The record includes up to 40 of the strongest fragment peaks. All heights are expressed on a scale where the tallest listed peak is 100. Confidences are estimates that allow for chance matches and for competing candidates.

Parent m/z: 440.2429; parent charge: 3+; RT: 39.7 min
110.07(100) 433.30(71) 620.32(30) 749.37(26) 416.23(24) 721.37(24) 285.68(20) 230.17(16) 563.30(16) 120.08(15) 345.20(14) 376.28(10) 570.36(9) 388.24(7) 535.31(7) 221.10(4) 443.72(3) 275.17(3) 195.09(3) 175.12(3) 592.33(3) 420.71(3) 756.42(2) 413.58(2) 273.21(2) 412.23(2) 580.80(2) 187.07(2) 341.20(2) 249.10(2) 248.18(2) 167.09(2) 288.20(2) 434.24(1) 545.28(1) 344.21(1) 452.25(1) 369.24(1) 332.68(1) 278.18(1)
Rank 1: (+229.16)-DAFGEHGK(+229.16)
P(correct): 99%
Competing matches: none
Mods: a TMT 6/10/11-plex tag on the N-terminus and a TMT 6/10/11-plex tag on K8 | Chemical formula: C53[13C]8H93N13[15N]2O17 | Error: -1.1 ppm | Backbone bonds with an ion: 7 of 7 | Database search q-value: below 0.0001 | Precursor neutral mass: 1317.707 Da | Stretches of unproven order: none
Annotation:
110.07	imm. H
120.08	imm. F
167.09	int. HG-28
187.07	int. GE
195.09	int. HG
230.17	tag ion
285.68	y3^2
341.20	y4-18^2
345.20	b1
376.28	y1
388.24	a2
416.23	b2
433.30	y2
434.24	p-18^3
443.72	b6^2
452.25	y6^2
535.31	a3
563.30	b3
570.36	y3
592.33	a4
620.32	b4
721.37	a5
749.37	b5
756.42	y5

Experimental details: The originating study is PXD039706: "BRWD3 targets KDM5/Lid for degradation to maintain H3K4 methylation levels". Species sampled: Drosophila melanogaster. Experimental condition: material: embryos; time: 18-24 h after egg laying; extract: anti-HA immunoprecipitation; mixed conditions: BRWD3-HA IP and Oregon-R control IP, 3 replicates each. Digest: trypsin. MS2 spectra: HCD, acquired on Orbitrap Fusion.